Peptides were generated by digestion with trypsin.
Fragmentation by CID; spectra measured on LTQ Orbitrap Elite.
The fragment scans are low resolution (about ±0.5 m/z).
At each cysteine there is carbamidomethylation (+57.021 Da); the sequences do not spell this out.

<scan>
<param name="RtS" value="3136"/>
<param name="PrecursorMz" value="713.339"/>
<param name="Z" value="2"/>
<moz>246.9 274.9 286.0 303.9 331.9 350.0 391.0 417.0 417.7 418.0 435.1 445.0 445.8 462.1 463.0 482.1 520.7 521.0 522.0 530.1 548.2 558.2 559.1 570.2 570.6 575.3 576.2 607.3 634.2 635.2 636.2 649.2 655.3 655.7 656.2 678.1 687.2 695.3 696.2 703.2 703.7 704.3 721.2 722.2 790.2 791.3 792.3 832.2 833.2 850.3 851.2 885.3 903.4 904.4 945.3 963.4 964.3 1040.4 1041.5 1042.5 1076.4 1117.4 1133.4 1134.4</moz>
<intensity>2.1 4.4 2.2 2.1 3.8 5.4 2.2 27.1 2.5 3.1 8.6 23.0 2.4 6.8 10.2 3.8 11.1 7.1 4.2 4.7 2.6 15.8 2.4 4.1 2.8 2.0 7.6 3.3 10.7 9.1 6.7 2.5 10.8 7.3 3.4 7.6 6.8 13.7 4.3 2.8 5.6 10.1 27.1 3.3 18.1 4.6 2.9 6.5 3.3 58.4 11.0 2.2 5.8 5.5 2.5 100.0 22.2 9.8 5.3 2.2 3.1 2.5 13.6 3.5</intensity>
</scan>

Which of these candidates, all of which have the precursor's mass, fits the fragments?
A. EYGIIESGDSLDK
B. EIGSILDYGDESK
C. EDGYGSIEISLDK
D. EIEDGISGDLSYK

(A)

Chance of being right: 99%
Assignments: 274.9 -> b2-H2O, 331.9 -> b3-H2O, 350.0 -> b3, 435.1 -> a4, 445.0 -> b4-H2O, 445.8 -> b4-H2O M+1, 462.1 -> y4, 463.0 -> b4, 482.1 -> y9++, 548.2 -> a5, 558.2 -> b5-H2O, 576.2 -> b5, 634.2 -> y6, 687.2 -> b6-H2O, 703.2 -> y7-H2O, 704.3 -> prec-H2O++, 721.2 -> y7, 722.2 -> y7 M+1, 792.3 -> b7, 850.3 -> y8, 851.2 -> y8 M+1, 945.3 -> y9-H2O, 963.4 -> y9, 964.3 -> b9, 1076.4 -> y10, 1133.4 -> y11, 1134.4 -> y11 M+1